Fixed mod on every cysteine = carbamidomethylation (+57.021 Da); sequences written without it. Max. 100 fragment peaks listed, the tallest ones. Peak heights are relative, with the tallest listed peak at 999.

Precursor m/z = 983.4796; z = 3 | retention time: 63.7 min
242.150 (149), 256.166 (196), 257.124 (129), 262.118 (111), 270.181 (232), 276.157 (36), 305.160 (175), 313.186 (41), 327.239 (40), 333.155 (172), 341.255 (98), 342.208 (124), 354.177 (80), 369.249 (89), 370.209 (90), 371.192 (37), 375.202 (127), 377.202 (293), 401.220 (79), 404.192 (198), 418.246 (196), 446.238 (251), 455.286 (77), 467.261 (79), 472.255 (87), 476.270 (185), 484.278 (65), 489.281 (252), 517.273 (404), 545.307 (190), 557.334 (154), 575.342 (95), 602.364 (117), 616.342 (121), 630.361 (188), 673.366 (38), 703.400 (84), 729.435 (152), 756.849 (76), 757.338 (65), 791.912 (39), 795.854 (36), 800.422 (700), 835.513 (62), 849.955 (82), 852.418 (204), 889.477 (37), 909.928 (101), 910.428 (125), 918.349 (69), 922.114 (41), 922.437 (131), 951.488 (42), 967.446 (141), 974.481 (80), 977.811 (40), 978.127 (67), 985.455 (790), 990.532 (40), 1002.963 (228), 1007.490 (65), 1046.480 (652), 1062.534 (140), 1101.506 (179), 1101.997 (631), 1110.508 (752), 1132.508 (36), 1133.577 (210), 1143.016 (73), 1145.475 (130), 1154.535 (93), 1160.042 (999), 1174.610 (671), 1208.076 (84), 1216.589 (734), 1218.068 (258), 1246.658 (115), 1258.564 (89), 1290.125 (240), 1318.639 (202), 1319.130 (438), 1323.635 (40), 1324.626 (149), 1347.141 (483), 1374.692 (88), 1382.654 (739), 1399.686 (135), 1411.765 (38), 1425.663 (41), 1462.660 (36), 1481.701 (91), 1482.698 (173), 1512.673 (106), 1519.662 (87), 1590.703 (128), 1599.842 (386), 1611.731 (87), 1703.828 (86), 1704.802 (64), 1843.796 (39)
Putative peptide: AIAGGFLVQSADDEREDPSTWQVVTEK
Assignment confidence: 0.99
Formula: C128H198N34O46 | Calculated monoisotopic mass: 2947.4199 Da | Error: -1.0 ppm | Share of listed intensity explained: 59% | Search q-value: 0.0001 | Protein: Bifunctional purine biosynthesis protein PurH (purH, P74741) | Precursor neutral mass: 2947.417 Da | Stretches of unproven order: A1-I2, E14-D17, P18-S19, E26-K27
Peak annotations: y2 (276.157) | y3 (377.202) | y4 (476.270) | y5 (575.342) | y6 (703.400) | y7 (889.477) | y8 (990.532) | y10 (1174.610) | y14 (1703.828) | y14²⁺ (852.418) | y15²⁺ (909.928) | y16²⁺ (967.446) | y17²⁺ (1002.963) | y18²⁺ (1046.480) | y19²⁺ (1110.508) | y20²⁺ (1160.042) | y21²⁺ (1216.589) | y22²⁺ (1290.125) | y23²⁺ (1318.639) | y24²⁺ (1347.141) | y25²⁺ (1382.654) | y25³⁺ (922.114) | b3 (256.166) | b4 (313.186) | b5 (370.209) | b6 (517.273) | b7 (630.361) | b8 (729.435) | y5-H2O (557.334) | y19-H2O²⁺ (1101.506) | y19-NH3²⁺ (1101.997) | y21-NH3²⁺ (1208.076) | a6 (489.281) | a7 (602.364) | parent-NH3³⁺ (977.811) | internal-IAG (242.150) | internal-GGF (262.118) | internal-AGGF (333.155) | internal-GGFL (375.202) | y15²⁺ M+1 (910.428) | y23²⁺ M+1 (1319.130)

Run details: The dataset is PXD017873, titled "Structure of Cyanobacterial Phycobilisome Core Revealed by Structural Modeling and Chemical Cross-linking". Sample species: Synechocystis sp. PCC 6803 substr. GT-S. Digestion of the proteins employed trypsin. For these measurements the instrument was Q Exactive HF.